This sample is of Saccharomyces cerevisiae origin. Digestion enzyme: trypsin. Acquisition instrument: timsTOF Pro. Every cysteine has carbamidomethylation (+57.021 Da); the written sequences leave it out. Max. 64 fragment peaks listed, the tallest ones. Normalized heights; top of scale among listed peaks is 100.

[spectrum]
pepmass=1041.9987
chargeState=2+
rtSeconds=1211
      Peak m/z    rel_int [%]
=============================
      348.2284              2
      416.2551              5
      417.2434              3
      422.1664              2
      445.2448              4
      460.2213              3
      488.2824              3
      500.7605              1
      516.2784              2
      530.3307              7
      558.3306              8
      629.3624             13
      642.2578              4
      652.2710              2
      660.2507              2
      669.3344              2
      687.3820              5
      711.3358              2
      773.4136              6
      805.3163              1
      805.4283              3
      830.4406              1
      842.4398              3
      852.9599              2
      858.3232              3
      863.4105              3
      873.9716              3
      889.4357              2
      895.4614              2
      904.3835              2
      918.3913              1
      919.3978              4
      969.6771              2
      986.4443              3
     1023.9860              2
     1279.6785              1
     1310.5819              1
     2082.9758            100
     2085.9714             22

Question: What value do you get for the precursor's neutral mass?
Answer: Take the m/z, subtract 1.00728, multiply what remains by 2, and you get 2081.983 Da.

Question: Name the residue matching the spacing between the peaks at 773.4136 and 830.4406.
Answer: Peak-to-peak difference 57.0270; matches glycine (G), residue mass 57.0215.

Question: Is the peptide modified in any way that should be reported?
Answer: No.

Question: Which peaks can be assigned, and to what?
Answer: 422.1664 y3 +CDK | 642.2578 y5 +GY | 805.3163 y6 +Y | 918.3913 y7 +I | 1310.5819 y11 | 445.2448 b4 | 558.3306 b5 +I | 629.3624 b6 +A | 773.4136 b8 +GS | 830.4406 b9 +G | 530.3307 a5 | 2082.9758 p

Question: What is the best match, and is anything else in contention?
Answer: LPYAIAGSGSTFIYGYCDK (confident)

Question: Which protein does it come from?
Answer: Proteasome subunit beta type-1 (PRE3, P38624), residues 141 to 159.